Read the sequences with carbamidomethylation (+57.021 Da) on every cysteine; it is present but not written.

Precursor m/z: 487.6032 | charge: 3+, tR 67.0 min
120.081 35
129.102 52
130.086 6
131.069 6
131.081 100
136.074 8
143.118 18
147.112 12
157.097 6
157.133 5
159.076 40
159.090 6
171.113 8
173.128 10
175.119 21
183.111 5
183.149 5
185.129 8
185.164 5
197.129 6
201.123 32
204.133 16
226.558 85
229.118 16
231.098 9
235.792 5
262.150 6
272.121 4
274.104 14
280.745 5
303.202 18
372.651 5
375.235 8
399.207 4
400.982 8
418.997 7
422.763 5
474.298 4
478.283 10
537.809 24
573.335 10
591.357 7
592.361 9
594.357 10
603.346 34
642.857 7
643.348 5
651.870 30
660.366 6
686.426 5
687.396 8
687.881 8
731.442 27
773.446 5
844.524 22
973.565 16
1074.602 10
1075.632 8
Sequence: SADLTELKEVISR - high, 99%
Formula: C62H109N17O23
Theoretical neutral mass: 1459.7882 Da
Precursor error: -0.3 ppm
Matched intensity: 54%
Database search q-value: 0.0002
Residues whose order the peaks leave open: none
Fragment annotation: 175.119 y1; 262.150 y2; 375.235 y3; 474.298 y4; 603.346 y5; 731.442 y6; 844.524 y7; 422.763 y7 2+; 973.565 y8; 1074.602 y9; 537.809 y9 2+; 594.357 y10 2+; 651.870 y11 2+; 687.396 y12 2+; 159.076 b2; 274.104 b3; 478.283 y8-H2O 2+; 642.857 y11-H2O 2+; 643.348 y11-NH3 2+; 131.081 a2; 173.128 internal-IS-CO; 183.111 internal-IS-H2O; 201.123 internal-IS; 229.118 internal-DL; 231.098 internal-TE

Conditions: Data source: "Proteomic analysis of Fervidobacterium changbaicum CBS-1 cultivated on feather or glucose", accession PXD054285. The sample was taken from Fervidobacterium changbaicum. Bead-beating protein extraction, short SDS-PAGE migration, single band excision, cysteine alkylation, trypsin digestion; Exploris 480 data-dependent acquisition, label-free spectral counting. Experimental condition: strain: CBS-1; genome: CP026721. Protease: trypsin. The data come from Orbitrap Exploris 480.